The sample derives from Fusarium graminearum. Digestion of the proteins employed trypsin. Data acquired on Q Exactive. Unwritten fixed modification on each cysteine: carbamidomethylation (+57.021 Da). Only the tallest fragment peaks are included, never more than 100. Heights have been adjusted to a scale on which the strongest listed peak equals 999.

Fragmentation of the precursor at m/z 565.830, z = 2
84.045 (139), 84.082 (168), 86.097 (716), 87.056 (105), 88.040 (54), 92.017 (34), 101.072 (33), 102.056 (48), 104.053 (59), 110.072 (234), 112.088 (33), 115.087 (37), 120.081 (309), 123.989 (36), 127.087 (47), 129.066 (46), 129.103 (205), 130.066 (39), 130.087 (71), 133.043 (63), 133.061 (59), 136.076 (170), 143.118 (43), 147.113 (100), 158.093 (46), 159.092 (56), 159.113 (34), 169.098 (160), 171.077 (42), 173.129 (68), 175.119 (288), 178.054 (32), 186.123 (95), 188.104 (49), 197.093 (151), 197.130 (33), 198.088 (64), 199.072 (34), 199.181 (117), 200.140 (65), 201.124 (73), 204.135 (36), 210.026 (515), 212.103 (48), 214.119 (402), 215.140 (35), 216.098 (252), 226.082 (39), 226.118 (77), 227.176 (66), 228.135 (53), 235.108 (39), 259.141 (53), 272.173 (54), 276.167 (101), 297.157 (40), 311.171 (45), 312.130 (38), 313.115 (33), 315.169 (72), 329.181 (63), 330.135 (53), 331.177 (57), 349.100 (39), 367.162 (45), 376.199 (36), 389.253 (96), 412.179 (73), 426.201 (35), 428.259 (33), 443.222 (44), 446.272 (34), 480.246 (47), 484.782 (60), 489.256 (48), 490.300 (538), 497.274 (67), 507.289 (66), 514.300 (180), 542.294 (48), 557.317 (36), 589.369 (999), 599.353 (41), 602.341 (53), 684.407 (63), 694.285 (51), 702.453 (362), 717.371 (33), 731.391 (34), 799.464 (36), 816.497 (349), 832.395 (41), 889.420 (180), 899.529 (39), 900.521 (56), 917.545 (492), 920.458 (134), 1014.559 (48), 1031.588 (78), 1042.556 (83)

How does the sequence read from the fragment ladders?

A neutral mass of 1129.645 Da follows from the precursor at m/z 565.830 with charge 2+.

y fragments, read from the C-terminus, starting with one water and one proton (19.018):
y1 175.119: +156.101 = R
y2 276.167: +101.048 = T
y3 389.253: +113.086 = L/I
y4 490.300: +101.047 = T
y5 589.369: +99.069 = V
y6 702.453: +113.084 = L/I
y7 816.497: +114.044 = N
y8 917.545: +101.048 = T
y9 1031.588: +114.043 = N
Interval from the last y ion to the full peptide (MH+): 99.06 = V

b ladder, starting at 1.007 for a proton, read from the N-terminus:
b2 214.119: +213.112 = a gap (could be G + R, or N + V, in either order)
b3 315.169: +101.050 = T
b5 542.294: +227.125 = a gap (could be A + R, or L/I + N, or Q + V, in either order)

The assignment is VNTNIVTLTR, and calculation gives its mass as 1129.646 Da. The steps do not tell L from I, so the letters chosen there are not shown by the ladders.

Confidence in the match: secure
Peak identities: 86.097: Imm-L/I, 87.056: Imm-N, 112.088: Imm-R-NH3, 158.093: y_1-NH3+, 173.129: internal VT-CO, 175.119: y_1+, 186.123: a_2+, 188.104: internal NT-CO, 197.093: b_2-NH3+, 197.130: internal TL-H2O, 198.088: internal NT-H2O, 200.140: internal NI-CO, 201.124: internal VT, 214.119: b_2+, 215.140: internal TL, 216.098: internal NT, 228.135: internal NI, 259.141: y_2-NH3+, 276.167: y_2+, 297.157: b_3-H2O+, 311.171: internal TNI-H2O, 315.169: b_3+, 329.181: internal TNI, 389.253: y_3+, 490.300: y_4+, 507.289: y_9-H2O++, 514.300: a_5+, 542.294: b_5+, 557.317: precursor-NH3++, 589.369: y_5+, 702.453: y_6+, 799.464: y_7-NH3+, 816.497: y_7+, 899.529: y_8-H2O+, 900.521: y_8-NH3+, 917.545: y_8+, 1014.559: y_9-NH3+, 1031.588: y_9+
Another precursor seems to contribute: GSVGDDLWQR, 2+, precursor 566.77. Ions: 489.256: y_3+, 602.341: y_4+, 717.371: y_5+, 832.395: y_6+, 889.420: y_7+